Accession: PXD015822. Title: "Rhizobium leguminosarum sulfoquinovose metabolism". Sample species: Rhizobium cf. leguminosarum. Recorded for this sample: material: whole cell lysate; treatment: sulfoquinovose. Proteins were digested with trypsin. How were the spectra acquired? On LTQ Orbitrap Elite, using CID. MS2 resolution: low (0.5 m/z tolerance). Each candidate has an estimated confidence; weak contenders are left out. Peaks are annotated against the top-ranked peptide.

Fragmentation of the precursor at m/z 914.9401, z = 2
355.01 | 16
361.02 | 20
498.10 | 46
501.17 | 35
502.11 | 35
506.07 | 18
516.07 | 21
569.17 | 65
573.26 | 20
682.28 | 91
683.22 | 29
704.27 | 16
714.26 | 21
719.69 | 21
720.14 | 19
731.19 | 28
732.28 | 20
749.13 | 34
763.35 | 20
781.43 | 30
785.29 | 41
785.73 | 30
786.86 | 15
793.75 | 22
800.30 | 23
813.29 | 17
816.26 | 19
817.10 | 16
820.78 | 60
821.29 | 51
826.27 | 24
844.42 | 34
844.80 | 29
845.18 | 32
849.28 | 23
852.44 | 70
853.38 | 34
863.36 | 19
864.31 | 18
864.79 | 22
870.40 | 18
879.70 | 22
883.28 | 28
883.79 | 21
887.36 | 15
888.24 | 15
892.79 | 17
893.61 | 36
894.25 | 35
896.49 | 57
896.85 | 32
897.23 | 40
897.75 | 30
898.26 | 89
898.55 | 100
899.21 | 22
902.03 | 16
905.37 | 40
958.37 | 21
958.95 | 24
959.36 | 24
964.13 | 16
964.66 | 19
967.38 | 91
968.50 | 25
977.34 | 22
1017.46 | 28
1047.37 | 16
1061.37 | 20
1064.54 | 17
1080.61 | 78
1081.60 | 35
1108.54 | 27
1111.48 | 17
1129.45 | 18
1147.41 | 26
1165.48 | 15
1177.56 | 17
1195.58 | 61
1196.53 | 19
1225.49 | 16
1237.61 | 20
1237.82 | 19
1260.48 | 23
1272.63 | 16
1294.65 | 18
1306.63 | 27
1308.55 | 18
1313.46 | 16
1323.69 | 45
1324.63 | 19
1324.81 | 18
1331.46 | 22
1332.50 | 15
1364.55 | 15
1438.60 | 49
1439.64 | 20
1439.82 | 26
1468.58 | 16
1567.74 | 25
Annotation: 361.02 -> y3; 498.10 -> y4; 569.17 -> y5; 682.28 -> y6; 781.43 -> y7; 852.44 -> y8; 967.38 -> y9; 1080.61 -> y10; 1195.58 -> y11; 1323.69 -> y12; 1438.60 -> y13; 785.29 -> y14²⁺; 820.78 -> y15²⁺; 506.07 -> b5; 749.13 -> b7; 977.34 -> b9; 1147.41 -> b11; 1260.48 -> b12; 1331.46 -> b13; 1468.58 -> b14; 1567.74 -> b15; 763.35 -> y7-H2O; 1177.56 -> y11-H2O; 731.19 -> b7-H2O; 959.36 -> b9-H2O; 1129.45 -> b11-H2O; 1313.46 -> b13-H2O; 683.22 -> y6 13C; 853.38 -> y8 13C; 968.50 -> y9 13C; 1081.60 -> y10 13C; 1196.53 -> y11 13C; 1324.63 -> y12 13C; 1332.50 -> b13 13C; 1439.64 -> y13 13C
Top candidate: TSAMDQDIDAVLAHVDK (prob. 99%)
Molecular formula: C76H125N21O29S
Theoretical neutral mass: 1827.8673 Da
Precursor mass error: -0.9 ppm
Intensity explained: 43%
Backbone bonds with an ion: 14 of 16
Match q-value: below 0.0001
Source protein: Dipeptidase (GR257_00475, A0A7K3V838)
Position in protein: 2-18
Precursor neutral mass: 1827.866 Da
Residues the ladder does not order: T1-S2, D16-K17